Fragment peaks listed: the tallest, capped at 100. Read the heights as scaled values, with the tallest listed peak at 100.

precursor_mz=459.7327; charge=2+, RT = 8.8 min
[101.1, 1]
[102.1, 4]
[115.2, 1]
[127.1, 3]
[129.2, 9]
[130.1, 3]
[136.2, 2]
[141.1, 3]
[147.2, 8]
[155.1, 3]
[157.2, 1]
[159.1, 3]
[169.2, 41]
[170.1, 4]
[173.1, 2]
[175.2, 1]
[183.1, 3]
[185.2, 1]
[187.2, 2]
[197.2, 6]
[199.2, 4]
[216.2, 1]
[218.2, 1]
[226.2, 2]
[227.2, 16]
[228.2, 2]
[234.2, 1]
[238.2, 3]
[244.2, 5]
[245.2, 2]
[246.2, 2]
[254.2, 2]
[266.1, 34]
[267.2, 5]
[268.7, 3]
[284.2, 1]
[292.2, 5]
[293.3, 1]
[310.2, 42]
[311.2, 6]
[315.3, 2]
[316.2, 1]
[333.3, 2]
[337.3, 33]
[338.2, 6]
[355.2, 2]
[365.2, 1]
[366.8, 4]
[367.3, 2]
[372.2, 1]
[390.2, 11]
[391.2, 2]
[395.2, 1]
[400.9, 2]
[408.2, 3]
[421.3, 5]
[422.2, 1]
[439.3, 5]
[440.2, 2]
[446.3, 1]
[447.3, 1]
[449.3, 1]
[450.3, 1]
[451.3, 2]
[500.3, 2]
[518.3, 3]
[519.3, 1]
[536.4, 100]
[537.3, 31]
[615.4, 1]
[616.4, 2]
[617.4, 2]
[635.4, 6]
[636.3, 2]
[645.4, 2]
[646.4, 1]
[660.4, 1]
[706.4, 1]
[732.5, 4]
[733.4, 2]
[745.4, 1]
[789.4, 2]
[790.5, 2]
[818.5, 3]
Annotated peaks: 147.2 -> y1 +K; 310.2 -> y2 +Y; 439.3 -> y3 +E; 536.4 -> y4 +P; 268.7 -> y4++; 635.4 -> y5 +V; 732.5 -> y6 +P; 366.8 -> y6++; 789.4 -> y7 +G; 187.2 -> b2 +EG; 129.2 -> y1-H2O; 292.2 -> y2-H2O; 421.3 -> y3-H2O; 518.3 -> y4-H2O; 169.2 -> b2-H2O; 266.1 -> b3-H2O; 102.1 -> a1; 159.1 -> a2; 440.2 -> y3 isotope; 537.3 -> y4 isotope; 636.3 -> y5 isotope; 733.4 -> y6 isotope
Peptide matches:
- EGPVPEYK, probability 99%
Modified residues: none
Molecular formula: C42H63N9O14
Precursor mass error: +1.5 ppm
Matched intensity: 63%
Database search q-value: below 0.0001
From protein: ferredoxin--NADP(+) reductase (Nmar_0253, A9A321)
Residues: 28-35
Measured neutral mass: 917.451 Da

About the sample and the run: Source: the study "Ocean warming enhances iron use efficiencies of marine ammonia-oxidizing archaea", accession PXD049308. The sample analysed here came from Nitrosopumilus maritimus SCM1. The protease here was trypsin. MS used: Orbitrap Fusion. Expect fragment mass errors of up to 0.5 m/z.